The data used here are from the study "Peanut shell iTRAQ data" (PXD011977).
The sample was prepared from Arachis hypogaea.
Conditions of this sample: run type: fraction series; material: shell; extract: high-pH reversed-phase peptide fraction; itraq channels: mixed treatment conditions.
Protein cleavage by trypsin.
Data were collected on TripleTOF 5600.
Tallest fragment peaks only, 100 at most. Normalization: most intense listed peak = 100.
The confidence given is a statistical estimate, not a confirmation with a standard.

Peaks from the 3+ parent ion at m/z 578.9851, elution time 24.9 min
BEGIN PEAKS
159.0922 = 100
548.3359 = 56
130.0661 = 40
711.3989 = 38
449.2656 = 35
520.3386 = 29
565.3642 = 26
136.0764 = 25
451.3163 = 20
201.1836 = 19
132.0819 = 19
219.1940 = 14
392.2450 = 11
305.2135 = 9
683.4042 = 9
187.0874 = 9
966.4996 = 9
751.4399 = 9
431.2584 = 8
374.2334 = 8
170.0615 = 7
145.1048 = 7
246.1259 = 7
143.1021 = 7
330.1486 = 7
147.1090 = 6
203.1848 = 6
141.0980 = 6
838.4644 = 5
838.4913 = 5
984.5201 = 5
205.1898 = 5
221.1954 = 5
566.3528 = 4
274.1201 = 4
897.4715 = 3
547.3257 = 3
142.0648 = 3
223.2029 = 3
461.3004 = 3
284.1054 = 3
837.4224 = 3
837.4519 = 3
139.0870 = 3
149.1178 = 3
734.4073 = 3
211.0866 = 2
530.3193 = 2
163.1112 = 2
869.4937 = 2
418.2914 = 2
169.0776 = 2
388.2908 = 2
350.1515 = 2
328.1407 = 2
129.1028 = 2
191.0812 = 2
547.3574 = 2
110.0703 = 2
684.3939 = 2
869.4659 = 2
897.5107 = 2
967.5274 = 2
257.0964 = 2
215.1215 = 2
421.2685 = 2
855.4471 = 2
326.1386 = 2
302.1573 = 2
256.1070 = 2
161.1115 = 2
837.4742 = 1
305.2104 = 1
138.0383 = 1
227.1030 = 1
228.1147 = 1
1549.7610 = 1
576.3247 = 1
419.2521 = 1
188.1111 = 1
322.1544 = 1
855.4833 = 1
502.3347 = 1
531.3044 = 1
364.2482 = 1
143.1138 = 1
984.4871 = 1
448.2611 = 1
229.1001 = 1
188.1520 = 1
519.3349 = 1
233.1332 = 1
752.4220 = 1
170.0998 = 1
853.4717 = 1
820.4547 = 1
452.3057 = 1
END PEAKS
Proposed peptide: (itraq8)-SGVYWSWNK(itraq8) (prob. 99%)
Mods: an iTRAQ 8-plex tag on the N-terminus and an iTRAQ 8-plex tag on K9
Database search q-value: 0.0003
Precursor neutral mass: 1733.933 Da
Marked peaks:
159.0922  immonium W
548.3359  b(3)
711.3989  b(4)
449.2656  b(2)
520.3386  a(3)
565.3642  y(2)
136.0764  immonium Y
451.3163  y(1)
392.2450  b(1)
305.2135  intact tag
683.4042  a(4)
966.4996  b(6)-H2O
751.4399  y(3)
431.2584  b(2)-H2O
246.1259  internal WS-CO
838.4644  y(4)
984.5201  b(6)
274.1201  internal WS
897.4715  b(5)
734.4073  y(3)-NH3
530.3193  b(3)-H2O
350.1515  internal YW
421.2685  a(2)
256.1070  internal WS-H2O
322.1544  internal YW-CO
364.2482  a(1)
820.4547  y(4)-H2O